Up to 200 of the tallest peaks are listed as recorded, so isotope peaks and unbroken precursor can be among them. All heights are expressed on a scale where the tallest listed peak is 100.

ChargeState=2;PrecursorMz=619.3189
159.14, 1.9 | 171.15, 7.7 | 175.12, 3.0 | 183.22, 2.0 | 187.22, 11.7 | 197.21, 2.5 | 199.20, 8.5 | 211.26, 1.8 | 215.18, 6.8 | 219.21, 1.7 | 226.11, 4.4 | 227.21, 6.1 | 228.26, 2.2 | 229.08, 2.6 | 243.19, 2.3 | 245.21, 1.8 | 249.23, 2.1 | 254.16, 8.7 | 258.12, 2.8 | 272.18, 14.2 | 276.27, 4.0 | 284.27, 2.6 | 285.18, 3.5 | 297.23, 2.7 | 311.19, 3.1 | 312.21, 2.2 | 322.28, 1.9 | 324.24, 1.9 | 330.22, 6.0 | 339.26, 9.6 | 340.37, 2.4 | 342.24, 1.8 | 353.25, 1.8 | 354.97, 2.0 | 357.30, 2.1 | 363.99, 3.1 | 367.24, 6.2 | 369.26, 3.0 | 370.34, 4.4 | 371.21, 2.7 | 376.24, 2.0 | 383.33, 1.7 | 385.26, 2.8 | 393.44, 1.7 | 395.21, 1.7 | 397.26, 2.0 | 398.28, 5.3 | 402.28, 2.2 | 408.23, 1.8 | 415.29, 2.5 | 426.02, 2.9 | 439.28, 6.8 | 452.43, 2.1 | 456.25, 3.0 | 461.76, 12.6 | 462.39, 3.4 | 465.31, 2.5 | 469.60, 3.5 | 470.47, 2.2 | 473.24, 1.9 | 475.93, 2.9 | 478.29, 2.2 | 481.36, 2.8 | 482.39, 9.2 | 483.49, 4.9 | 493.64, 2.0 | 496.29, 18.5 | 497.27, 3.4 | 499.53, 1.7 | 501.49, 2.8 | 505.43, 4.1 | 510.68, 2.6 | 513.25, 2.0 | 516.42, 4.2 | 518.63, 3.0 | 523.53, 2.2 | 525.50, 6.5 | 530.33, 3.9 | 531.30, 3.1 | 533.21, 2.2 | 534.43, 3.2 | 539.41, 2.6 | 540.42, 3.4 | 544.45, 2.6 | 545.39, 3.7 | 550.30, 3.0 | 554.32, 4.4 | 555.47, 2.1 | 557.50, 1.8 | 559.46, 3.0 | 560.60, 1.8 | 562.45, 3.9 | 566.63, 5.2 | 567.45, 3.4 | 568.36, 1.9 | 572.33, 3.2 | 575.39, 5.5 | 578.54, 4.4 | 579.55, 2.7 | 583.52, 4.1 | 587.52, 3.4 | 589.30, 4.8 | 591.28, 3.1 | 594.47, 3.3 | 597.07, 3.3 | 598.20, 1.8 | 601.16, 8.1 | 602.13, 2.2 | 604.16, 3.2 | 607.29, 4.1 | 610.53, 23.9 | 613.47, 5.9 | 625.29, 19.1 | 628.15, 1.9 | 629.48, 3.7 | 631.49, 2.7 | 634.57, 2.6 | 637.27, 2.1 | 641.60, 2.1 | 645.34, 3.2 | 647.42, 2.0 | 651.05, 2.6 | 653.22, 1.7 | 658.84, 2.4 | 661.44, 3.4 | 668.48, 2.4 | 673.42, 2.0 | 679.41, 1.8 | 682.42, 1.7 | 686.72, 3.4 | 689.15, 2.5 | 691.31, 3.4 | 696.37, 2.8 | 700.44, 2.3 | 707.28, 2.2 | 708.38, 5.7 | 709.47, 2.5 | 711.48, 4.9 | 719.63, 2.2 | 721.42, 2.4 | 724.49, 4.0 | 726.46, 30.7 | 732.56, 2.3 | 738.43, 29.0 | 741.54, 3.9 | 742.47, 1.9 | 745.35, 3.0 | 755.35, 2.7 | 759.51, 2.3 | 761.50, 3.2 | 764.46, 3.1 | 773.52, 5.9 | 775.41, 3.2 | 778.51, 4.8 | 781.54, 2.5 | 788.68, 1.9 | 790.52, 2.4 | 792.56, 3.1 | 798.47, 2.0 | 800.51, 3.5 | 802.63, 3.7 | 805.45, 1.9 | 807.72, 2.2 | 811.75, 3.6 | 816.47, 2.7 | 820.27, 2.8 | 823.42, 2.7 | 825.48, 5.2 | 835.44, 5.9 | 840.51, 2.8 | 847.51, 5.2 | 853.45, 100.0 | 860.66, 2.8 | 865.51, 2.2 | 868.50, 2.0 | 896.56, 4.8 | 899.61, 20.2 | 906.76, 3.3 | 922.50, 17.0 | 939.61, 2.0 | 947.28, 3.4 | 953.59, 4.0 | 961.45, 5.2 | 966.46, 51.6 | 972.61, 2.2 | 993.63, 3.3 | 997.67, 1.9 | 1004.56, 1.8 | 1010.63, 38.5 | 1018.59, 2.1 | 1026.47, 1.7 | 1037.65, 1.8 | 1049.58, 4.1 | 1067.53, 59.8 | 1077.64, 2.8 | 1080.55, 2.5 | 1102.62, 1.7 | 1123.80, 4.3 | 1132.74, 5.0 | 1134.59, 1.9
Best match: GLTLDLEGYEK
Certainty: 0.99
Lower-ranked matches: none in contention
Modified residues: none | Calculated monoisotopic mass: 1236.6238 Da | Cleavages seen: 8 of 10 | Observed mass: 1236.623 Da | Stretches of unproven order: G1-L2, E10-K11
Marked peaks:
b2: 171.15
b3-H2O: 254.16
b3: 272.18
y2: 276.27
a4: 357.30
b4-H2O: 367.24
b4: 385.26
y3: 439.28
b5-H2O: 482.39
y4: 496.29
y4 isotope: 497.27
y5-H2O: 607.29
precursor-H2O(2+): 610.53
b6: 613.47
y5: 625.29
y6: 738.43
y7-H2O: 835.44
y7: 853.45
y8: 966.46
y9-H2O: 1049.58
y9: 1067.53

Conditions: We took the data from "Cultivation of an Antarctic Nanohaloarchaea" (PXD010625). Sample conditions: run type: fraction series; organism: Candidatus Nanohaloarchaeum antarcticus with Halorubrum lacusprofundi (enrichment co-culture); material: cells (whole cell protein extract); extract: SDS-PAGE gel slice, in-gel trypsin digest; fraction: gel slice 95-175 kDa. The digest was prepared with trypsin. Acquisition was done on Orbitrap Fusion Lumos. Fragment m/z values are accurate only to about 0.5.